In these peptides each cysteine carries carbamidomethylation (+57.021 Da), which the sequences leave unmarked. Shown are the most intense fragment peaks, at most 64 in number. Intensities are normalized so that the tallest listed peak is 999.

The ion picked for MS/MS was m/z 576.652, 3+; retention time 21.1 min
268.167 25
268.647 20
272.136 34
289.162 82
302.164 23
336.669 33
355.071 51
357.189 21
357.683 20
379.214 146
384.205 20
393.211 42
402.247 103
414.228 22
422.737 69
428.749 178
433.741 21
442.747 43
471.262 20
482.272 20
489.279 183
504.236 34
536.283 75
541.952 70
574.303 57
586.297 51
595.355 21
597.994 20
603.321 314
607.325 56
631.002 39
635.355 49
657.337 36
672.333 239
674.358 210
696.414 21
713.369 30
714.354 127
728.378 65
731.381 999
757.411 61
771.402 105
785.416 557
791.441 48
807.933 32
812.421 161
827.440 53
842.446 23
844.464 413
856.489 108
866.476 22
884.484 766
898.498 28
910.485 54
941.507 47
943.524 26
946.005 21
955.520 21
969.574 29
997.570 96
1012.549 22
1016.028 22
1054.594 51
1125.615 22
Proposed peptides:
  LTGREDLVLGANSINR	very strong, 99%
Modified residues: none | Elemental formula: C72H126N24O25 | Cleavages seen: 11 of 15 | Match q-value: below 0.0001 | Protein match: Non-ribosomal peptide synthetase (MXAN_4296, Q1D4F2) | Taxon: Myxococcus xanthus | Observed mass: 1726.934 Da
Interpreted peaks: 272.136 is y2-NH3 | 289.162 is y2 | 302.164 is y5²⁺ | 336.669 is b6²⁺ | 357.189 is y7-H2O²⁺ | 357.683 is y7-NH3²⁺ | 384.205 is b7-H2O²⁺ | 393.211 is b7²⁺ | 402.247 is y3 | 422.737 is y8²⁺ | 433.741 is b8-H2O²⁺ | 442.747 is b8²⁺ | 489.279 is y4 | 586.297 is y5-NH3 | 603.321 is y5 | 657.337 is y6-NH3 | 672.333 is b6 | 674.358 is y6 | 713.369 is y7-H2O | 714.354 is y7-NH3 | 731.381 is y7 | 757.411 is y14²⁺ | 785.416 is b7 | 807.933 is y15²⁺ | 827.440 is y8-NH3 | 844.464 is y8 | 856.489 is a8 | 866.476 is b8-H2O | 884.484 is b8 | 969.574 is a9 | 997.570 is b9 | 1054.594 is b10

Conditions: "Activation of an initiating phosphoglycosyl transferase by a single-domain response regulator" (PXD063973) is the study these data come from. Biological source: Myxococcus xanthus DK 1622. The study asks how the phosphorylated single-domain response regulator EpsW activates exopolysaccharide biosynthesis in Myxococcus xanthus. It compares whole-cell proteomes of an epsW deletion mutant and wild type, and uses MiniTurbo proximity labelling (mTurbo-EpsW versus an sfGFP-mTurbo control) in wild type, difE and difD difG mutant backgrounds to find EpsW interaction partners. Experimental condition: strain: DK1622 background; material: cells. Proteins were subjected to digestion with trypsin. The fragmentation method was HCD, and the measurements were made on Orbitrap Exploris 480.